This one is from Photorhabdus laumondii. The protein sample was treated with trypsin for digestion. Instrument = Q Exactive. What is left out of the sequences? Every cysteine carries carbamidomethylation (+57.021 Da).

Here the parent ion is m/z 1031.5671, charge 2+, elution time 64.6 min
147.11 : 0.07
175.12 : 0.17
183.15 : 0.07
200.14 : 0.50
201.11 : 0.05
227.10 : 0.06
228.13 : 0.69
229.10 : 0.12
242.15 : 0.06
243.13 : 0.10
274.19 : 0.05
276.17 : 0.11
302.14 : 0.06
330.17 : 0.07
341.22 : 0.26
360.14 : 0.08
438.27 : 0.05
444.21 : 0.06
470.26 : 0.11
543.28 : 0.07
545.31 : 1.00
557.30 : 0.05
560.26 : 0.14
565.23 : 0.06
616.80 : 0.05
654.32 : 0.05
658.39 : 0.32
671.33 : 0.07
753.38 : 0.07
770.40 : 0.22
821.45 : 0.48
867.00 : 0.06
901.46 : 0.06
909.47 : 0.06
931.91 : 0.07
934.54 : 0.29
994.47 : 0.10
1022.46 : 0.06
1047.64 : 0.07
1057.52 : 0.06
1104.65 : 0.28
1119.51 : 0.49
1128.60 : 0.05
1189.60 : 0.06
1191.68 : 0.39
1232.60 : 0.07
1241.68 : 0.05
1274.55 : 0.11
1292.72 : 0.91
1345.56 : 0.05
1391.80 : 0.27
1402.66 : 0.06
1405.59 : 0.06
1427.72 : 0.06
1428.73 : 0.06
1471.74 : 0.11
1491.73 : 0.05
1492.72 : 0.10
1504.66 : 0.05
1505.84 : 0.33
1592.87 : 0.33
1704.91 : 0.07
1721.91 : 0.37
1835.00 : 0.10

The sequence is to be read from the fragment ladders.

Precursor: m/z 1031.5671; charge: 2+; neutral mass: 2061.120 Da.

From a start of water plus a proton (19.018), the y ions read from the C-terminal end:
y1 175.12: +156.10 = R
y2 274.19: +99.07 = V
y 545.31: +271.12 = possibly D + R
y 658.39: +113.08 = L/I
y 821.45: +163.06 = Y
y 934.54: +113.09 = L/I
y 1104.65: +170.11 = possibly A + V, or G + L/I
y 1191.68: +87.03 = S
y 1292.72: +101.04 = T
y 1391.80: +99.08 = V
y 1505.84: +114.04 = N
y 1592.87: +87.03 = S
y 1721.91: +129.04 = E
y 1835.00: +113.09 = L/I
The gap from the last y ion to the whole peptide (MH+) is 227.13, which corresponds to possibly A + R, or L/I + N, or Q + V

b ladder, starting at 1.007 for a proton, read from the N-terminus:
b2 228.13: +227.12 = possibly A + R, or L/I + N, or Q + V
b3 341.22: +113.09 = L/I
b4 470.26: +129.04 = E
b5 557.30: +87.04 = S
b6 671.33: +114.03 = N
b7 770.40: +99.07 = V
b 1128.60: +358.20 = an unassigned stretch
b 1241.68: +113.08 = L/I

Reading, N- to C-terminus: (227.12 Da)LESNVTS(170.11 Da)LYL(271.12 Da)VR (unresolved stretches are given as masses). Any L could be I.

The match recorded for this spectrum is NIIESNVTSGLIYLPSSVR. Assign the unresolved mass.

The gap of 227.12 is NI, calculated 227.127.
The gap of 170.11 is GL, calculated 170.106.
The gap of 271.12 is PSS, calculated 271.117.
The peptide's calculated mass is 2061.111 Da.

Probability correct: 0.99
Peak assignments:
* 175.12 = y1
* 274.19 = y2
* 545.31 = y5
* 658.39 = y6
* 821.45 = y7
* 934.54 = y8
* 1104.65 = y10
* 1191.68 = y11
* 1292.72 = y12
* 1391.80 = y13
* 1505.84 = y14
* 1592.87 = y15
* 1721.91 = y16
* 1835.00 = y17
* 228.13 = b2
* 341.22 = b3
* 470.26 = b4
* 557.30 = b5
* 671.33 = b6
* 770.40 = b7
* 1128.60 = b11
* 1241.68 = b12
* 654.32 = b6-NH3
* 753.38 = b7-NH3
* 200.14 = a2
* 243.13 = int(IE)
* 330.17 = int(IES)
* 444.21 = int(IESN)